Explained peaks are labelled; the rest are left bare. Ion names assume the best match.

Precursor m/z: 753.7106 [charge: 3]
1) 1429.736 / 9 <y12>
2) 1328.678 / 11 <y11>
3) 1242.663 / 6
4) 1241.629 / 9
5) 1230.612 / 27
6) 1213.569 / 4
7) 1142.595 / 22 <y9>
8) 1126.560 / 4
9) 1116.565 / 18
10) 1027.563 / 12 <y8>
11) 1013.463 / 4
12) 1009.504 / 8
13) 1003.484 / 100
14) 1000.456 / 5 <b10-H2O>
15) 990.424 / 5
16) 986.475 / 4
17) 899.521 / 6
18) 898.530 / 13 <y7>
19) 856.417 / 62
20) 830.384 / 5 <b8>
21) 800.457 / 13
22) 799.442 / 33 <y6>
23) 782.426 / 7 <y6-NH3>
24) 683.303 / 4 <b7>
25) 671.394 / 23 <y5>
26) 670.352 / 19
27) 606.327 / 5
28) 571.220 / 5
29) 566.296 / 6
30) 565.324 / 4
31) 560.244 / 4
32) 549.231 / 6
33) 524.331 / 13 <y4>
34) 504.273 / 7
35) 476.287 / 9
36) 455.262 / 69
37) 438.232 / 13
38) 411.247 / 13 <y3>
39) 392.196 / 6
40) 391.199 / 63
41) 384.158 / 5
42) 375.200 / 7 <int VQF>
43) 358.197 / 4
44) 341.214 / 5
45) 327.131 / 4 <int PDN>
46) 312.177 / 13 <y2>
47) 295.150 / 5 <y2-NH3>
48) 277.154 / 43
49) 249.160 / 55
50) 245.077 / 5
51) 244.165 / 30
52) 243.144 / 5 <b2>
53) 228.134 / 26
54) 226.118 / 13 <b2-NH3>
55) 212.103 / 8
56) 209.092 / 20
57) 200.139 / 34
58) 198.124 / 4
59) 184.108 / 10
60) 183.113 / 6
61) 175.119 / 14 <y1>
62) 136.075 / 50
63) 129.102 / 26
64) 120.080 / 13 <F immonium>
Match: NKPDNGGFTSVDEVQFLVHR (very high, 99%)
Modified residues: none
Elemental formula: C99H151N29O32
Calculated monoisotopic mass: 2258.1080 Da
Precursor mass error: +0.9 ppm
Matched intensity: 23%
Backbone bonds with an ion: 13 of 19
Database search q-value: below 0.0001
Source protein: Histidine ammonia-lyase (Hal, P35492)
Species: Mus musculus
Order not shown by the fragments: N1-K2, P3-G7, S10-V11
Further peaks fit a co-eluting peptide: YLNIFGESQPNPK (2+), giving y2 244.165, b2 277.154, b3 391.199, y4 455.262, y6 670.352, y8 856.417, y9 1003.484, y10 1116.565, y11 1230.612

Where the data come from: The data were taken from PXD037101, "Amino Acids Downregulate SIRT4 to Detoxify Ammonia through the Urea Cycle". The sample comes from Mus musculus. The sample: material: liver; extract: carbamyl-lysine peptide immunoenrichment. Proteins were proteolysed with trypsin. The measurements used Orbitrap Fusion Lumos as the mass spectrometer and HCD for fragmentation.